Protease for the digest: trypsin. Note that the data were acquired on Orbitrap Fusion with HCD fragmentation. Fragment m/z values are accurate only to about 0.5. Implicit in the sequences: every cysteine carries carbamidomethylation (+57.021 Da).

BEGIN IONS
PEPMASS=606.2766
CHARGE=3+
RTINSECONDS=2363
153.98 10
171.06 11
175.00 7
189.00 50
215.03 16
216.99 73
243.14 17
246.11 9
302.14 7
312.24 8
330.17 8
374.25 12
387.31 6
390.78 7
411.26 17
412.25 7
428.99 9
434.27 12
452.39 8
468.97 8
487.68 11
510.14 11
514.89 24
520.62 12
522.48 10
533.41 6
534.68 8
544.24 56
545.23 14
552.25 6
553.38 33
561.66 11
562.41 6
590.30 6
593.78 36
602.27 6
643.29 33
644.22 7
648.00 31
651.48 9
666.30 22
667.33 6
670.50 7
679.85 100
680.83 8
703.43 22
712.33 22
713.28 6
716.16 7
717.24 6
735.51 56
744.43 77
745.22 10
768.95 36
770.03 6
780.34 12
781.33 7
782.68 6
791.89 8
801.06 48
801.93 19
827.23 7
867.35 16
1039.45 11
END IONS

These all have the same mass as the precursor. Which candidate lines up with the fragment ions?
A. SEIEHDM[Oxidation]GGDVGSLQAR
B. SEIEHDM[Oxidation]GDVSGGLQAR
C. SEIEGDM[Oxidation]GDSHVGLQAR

Candidate C: SEIEGDM[Oxidation]GDSHVGLQAR. Count the b and y ions that match: 12 for A, 11 for B and 19 for C.

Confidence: 0.99
Fragment annotation:
ion	m/z
y1 +R	175.00
y2 +A	246.11
y3 +Q	374.25
y5 +GL	544.24
y6 +V	643.29
y7 +H	780.34
y8 +S	867.35
y8++	434.27
y10 +GD	1039.45
y10++	520.62
y11++ +M[Oxidation]	593.78
y12++ +D	651.48
y13++ +G	679.85
y14++ +E	744.43
y15++ +I	801.06
b2 +SE	216.99
b3 +I	330.17
y15-H2O++	791.89
b10-H2O++	510.14
a2	189.00
a3	302.14
y5 iso1	545.23
y6 iso1	644.22
y7 iso1	781.33